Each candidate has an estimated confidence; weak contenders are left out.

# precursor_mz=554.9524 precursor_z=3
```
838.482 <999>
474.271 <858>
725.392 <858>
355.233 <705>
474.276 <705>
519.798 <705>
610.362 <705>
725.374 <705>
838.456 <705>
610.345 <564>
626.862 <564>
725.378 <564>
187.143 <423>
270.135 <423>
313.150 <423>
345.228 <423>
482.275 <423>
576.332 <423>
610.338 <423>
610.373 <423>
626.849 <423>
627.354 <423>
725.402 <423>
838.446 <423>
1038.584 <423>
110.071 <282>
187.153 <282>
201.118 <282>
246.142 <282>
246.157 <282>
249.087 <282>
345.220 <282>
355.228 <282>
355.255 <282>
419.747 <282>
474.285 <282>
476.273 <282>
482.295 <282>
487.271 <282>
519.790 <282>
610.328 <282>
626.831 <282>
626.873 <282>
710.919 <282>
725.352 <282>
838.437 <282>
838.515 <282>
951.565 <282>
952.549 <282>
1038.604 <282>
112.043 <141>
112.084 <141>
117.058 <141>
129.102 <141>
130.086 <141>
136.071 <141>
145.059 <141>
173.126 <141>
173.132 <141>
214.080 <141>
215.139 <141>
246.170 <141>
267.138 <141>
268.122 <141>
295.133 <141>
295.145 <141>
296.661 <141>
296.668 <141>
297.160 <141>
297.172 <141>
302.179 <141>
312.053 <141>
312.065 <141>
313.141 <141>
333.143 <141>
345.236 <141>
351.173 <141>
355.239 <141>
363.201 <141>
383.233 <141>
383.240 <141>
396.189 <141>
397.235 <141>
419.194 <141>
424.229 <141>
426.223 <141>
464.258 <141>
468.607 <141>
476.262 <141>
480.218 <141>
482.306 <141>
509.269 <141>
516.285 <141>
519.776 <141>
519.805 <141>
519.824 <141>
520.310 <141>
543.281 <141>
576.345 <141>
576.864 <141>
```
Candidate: GSS[Phospho]VTLSIIDQHVAR (70%); alternatively GS[Phospho]SVTLSIIDQHVAR (30%)
The fragments leave the site open.
Protein match: Flagellar associated protein (CHLRE_11g467531v5, A0A2K3D764)
Protein's organism: Chlamydomonas reinhardtii
Fragment assignments (best match): {"immonium H": 110.071, "b2": 145.059, "b3-H3PO4": 214.080, "y2": 246.157, "y5-NH3²⁺": 297.160, "b3": 312.065, "b4-H3PO4": 313.150, "y3": 345.228, "y8²⁺": 476.273, "y9²⁺": 519.790, "y10²⁺": 576.332, "y5": 610.345, "y11²⁺": 626.849, "y11²⁺ iso1": 627.354, "y6": 725.374, "y7": 838.456, "y9": 1038.584}

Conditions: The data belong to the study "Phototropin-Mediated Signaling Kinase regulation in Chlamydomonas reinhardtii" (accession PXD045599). Material from Chlamydomonas reinhardtii was analysed. The protease here was trypsin. Instrument | TripleTOF 5600.